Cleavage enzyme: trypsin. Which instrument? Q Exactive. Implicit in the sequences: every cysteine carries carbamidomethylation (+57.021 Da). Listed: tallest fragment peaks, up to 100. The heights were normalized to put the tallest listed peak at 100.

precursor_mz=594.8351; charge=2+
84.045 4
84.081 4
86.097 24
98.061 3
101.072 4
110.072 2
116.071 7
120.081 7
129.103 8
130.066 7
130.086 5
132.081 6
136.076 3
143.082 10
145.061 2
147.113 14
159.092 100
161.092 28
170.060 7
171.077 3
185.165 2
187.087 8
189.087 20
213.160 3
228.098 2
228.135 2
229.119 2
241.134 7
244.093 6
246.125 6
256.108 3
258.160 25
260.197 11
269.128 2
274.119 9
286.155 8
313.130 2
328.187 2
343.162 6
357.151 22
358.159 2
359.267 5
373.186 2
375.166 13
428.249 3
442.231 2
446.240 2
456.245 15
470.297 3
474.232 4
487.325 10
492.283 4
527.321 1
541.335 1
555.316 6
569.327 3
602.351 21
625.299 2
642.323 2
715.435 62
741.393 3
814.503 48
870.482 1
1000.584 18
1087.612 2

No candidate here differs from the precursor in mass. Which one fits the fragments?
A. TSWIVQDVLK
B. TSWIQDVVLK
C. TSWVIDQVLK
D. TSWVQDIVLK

C - TSWVIDQVLK. b and y ion matches: 9 for A, 8 for B, 12 for C and 10 for D.

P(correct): 99%
Explained peaks:
imm Q-NH3 84.045
imm K-NH3 84.081
imm L/I 86.097
imm Q 101.072
y1-H2O 129.103
y1-NH3 130.086
y1 147.113
imm W 159.092
a2 161.092
b2-H2O 171.077
int. VI-CO 185.165
b2 189.087
int. VI 213.160
int. QV 228.135
int. ID 229.119
int. DQ 244.093
int. SW-CO 246.125
int. SW-H2O 256.108
int. WV-CO 258.160
y2 260.197
int. SW 274.119
int. WV 286.155
int. VID 328.187
int. DQV 343.162
y3 359.267
int. SWV 373.186
b3 375.166
a4 446.240
int. VIDQ 456.245
y4-NH3 470.297
b4 474.232
y4 487.325
y8-NH3²⁺ 492.283
y5 602.351
y6 715.435
y7 814.503
y8 1000.584
y9 1087.612